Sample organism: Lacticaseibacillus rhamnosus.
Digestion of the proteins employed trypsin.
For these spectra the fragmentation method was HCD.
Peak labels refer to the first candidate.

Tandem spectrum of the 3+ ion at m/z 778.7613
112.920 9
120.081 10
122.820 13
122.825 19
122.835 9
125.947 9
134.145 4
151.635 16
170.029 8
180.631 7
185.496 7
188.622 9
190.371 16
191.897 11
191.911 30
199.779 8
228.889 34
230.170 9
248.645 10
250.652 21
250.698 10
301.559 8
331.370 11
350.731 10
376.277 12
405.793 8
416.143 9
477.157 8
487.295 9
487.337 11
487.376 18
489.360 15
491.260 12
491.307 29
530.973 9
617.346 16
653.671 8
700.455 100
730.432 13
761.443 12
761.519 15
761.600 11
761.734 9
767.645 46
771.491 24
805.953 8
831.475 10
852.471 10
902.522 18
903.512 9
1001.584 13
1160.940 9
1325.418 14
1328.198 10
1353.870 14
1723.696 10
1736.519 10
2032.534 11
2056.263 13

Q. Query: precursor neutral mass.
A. Neutral mass = 3 × (m/z − 1.00728) = 2333.262 Da.

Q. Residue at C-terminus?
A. K (lysine).

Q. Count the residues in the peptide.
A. Length: 19 residues.

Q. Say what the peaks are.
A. 376.277 y1 | 489.360 y2 | 700.455 y4 | 350.731 y4^2 | 771.491 y5 | 617.346 b4 | 730.432 b5 | 831.475 b6 | 902.522 b7 | 1001.584 b8 | 120.081 imm(F) | 230.170 cleaved tag

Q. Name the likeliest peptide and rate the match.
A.
  SK(tmt)GDITAVGDEGGFAPNLK(tmt): 0.99

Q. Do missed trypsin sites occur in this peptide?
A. Uncut after K2; total 1.

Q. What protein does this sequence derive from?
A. Enolase (eno, A0A171JAF8), residues 195 to 213.

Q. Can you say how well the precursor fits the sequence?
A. Using the theoretical m/z of 778.7617, one obtains an error of -0.5 ppm.